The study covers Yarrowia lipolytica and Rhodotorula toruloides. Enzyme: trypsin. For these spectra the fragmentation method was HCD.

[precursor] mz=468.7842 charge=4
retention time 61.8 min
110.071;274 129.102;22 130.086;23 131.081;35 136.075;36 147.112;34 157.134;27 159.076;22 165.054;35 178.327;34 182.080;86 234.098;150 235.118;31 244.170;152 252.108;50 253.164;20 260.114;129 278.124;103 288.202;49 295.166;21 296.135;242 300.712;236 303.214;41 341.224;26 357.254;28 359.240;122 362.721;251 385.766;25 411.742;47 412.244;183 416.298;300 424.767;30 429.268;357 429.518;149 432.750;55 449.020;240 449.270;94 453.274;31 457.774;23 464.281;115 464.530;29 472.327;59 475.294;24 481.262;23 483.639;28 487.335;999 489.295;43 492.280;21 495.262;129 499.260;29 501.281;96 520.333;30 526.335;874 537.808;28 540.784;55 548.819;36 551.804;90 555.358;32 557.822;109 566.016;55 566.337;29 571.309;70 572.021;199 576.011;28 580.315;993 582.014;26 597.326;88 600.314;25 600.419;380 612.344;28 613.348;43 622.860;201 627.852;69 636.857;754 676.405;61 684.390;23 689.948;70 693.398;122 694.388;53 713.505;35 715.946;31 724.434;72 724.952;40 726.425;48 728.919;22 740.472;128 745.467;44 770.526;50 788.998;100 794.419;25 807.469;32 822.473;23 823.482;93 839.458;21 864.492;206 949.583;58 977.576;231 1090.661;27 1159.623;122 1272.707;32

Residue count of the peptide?
Residues: 17.

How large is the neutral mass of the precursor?
Neutral mass: 1871.108 Da; formula: (m/z − 1.00728) × 4.

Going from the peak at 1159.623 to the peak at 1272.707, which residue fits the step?
Between the peaks lies a gap of 113.084, matching leucine or isoleucine (L/I), for which the residue mass is 113.084.

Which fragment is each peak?
487.335 y4, 580.315 b11^2, 526.335 y14^3, 636.857 b12^2, 600.419 y5, 429.268 y15^4, 416.298 y3, 110.071 imm H, 296.135 b3, 300.712 y5^2, 572.021 y15^3, 244.170 y4^2, 429.518 y15^4 13C, 495.262 b9^2, 740.472 y13^2, 693.398 b13^2, 1159.623 b11, 464.281 prec-H2O^4, 278.124 b3-H2O, 788.998 y14^2, 551.804 b10^2, 571.309 b11-H2O^2, 689.948 y12^2, 627.852 b12-H2O^2, 694.388 internal PTLRPE, 770.526 y7, 303.214 y2, 713.505 y6, 131.081 a2, 147.112 y1, 1272.707 b12, 555.358 y10^2, 235.118 internal HP, 464.530 prec-NH3^4, 357.254 y6^2, 576.011 b16^3, 385.766 y7^2, 130.086 y1-NH3, 684.390 b13-H2O^2, 728.919 b14^2, 129.102 y1-H2O, 159.076 b2

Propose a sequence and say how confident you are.
GTHPTLRPEIGLLALRK
Certainty: 0.99
Other candidates: n/a